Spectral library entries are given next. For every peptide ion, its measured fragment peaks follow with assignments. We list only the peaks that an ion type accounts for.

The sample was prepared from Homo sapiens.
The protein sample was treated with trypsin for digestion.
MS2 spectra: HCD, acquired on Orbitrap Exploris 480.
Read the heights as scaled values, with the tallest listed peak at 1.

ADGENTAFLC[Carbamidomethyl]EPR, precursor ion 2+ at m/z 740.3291
1. 159.0765  0.140 a2+
2. 175.1194  0.312 y1+
3. 187.0720  0.317 b2+
4. 216.0982  0.158 a3+
5. 244.0945  0.193 b3+
6. 272.1720  0.562 y2+
7. 561.2468  0.416 y4+
8. 674.3306  0.573 y5+
9. 821.3979  1.000 y6+
10. 892.4366  0.744 y7+
11. 993.4880  0.395 y8+
12. 1107.5259  0.518 y9+
Certainty: confident

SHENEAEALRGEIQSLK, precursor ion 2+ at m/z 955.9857
1. 225.0989  0.772 b2+
2. 260.1977  0.145 y2+
3. 347.2285  0.333 y3+
4. 354.1414  0.327 b3+
5. 468.1841  0.129 b4+
6. 475.2884  0.148 y4+
7. 588.3687  0.161 y5+
8. 597.2251  0.278 b5+
9. 774.4412  0.145 y7+
10. 782.8708  0.369 b14++
11. 797.2984  0.171 b7+
12. 817.3830  0.413 b15-H2O++
13. 826.3876  0.685 b15++
14. 843.9388  0.289 y15++
15. 868.3471  0.131 b8+
16. 873.9241  0.404 b16-H2O++
17. 882.9296  0.358 b16++
18. 912.4759  0.154 y16++
19. 930.5378  0.141 y8+
20. 946.9789  0.532 parent-H2O++
21. 947.4719  1.000 parent-NH3++
22. 981.4330  0.139 b9+
23. 1114.6638  0.235 y10+
24. 1243.6897  0.171 y11+
25. 1314.7448  0.324 y12+
26. 1323.5951  0.244 b12+
27. 1436.6735  0.228 b13+
28. 1443.7856  0.146 y13+
29. 1557.8217  0.345 y14+
30. 1564.7338  0.293 b14+
31. 1686.8788  0.319 y15+
Certainty: confident

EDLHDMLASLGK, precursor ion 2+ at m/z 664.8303
1. 147.1129  0.507 y1+
2. 186.1242  0.259 y2-H2O+
3. 204.1349  1.000 y2+
4. 227.0664  0.113 b2-H2O+
5. 245.0770  0.276 b2+
6. 251.1513  0.213 LH internal
7. 253.0943  0.124 HD internal
8. 317.2186  0.265 y3+
9. 404.2521  0.270 y4+
10. 467.2253  0.149 a4+
11. 475.2925  0.208 y5+
12. 486.2538  0.802 y9++
13. 495.2209  0.188 b4+
14. 542.7950  0.418 y10++
15. 588.3713  0.140 y6+
16. 592.2369  0.209 b5-H2O+
17. 600.3101  0.128 y11++
18. 610.2429  0.230 b5+
19. 655.8250  0.948 parent-H2O++
20. 719.4154  0.293 y7+
21. 741.2819  0.244 b6+
22. 834.4407  0.859 y8+
23. 836.3583  0.150 b7-H2O+
24. 854.3703  0.288 b7+
25. 907.3991  0.146 b8-H2O+
26. 925.4093  0.278 b8+
27. 971.4991  0.376 y9+
28. 994.4313  0.359 b9-H2O+
29. 1012.4408  0.223 b9+
30. 1107.5093  0.115 b10-H2O+
Certainty: confident